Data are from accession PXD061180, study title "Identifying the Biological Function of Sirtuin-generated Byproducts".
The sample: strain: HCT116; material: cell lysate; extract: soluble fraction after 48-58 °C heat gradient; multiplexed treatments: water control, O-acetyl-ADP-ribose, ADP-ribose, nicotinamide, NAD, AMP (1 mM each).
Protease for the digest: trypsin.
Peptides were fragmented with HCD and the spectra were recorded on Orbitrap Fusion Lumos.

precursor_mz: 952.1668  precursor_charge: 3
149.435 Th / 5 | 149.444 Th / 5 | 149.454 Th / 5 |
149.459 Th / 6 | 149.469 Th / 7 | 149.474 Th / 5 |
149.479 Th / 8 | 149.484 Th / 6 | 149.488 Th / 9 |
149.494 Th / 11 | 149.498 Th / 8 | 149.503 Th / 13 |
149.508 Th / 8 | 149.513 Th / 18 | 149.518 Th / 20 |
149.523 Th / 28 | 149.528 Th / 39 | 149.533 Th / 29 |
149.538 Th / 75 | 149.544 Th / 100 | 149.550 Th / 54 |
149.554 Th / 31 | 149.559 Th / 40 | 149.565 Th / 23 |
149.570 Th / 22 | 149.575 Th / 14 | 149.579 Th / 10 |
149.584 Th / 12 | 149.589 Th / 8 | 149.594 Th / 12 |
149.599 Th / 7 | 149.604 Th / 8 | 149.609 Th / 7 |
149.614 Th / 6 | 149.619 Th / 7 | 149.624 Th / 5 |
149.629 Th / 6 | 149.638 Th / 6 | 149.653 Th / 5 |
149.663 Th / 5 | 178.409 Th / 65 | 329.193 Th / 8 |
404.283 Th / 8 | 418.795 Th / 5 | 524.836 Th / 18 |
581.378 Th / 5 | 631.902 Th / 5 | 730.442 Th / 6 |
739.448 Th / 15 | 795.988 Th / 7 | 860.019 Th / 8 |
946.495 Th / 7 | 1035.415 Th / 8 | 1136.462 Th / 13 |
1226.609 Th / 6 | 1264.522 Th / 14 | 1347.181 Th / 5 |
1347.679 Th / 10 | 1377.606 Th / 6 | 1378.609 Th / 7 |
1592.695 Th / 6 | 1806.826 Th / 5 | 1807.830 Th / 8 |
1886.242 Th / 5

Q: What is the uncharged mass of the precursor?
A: The calculation (m/z − 1.00728) × 3 returns 2853.479 Da.

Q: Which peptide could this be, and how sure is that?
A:
- (tmtpro)-VK(tmtpro)PDLTSQIQTSC(cam)ENSEGPR	99%

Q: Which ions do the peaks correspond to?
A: 329.193: y3, 404.283: b1, 418.795: b2^2, 524.836: b4^2, 581.378: b5^2, 631.902: b6^2, 730.442: b8-H2O^2, 739.448: b8^2, 795.988: b9^2, 860.019: b10^2, 946.495: p-NH3^3, 1035.415: y9, 1136.462: y10, 1264.522: y11, 1377.606: y12, 1378.609: y12 13C, 1592.695: y14, 1806.826: y16, 1807.830: y16 13C

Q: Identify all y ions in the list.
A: y3, y9, y10, y11, y12, y14 and y16.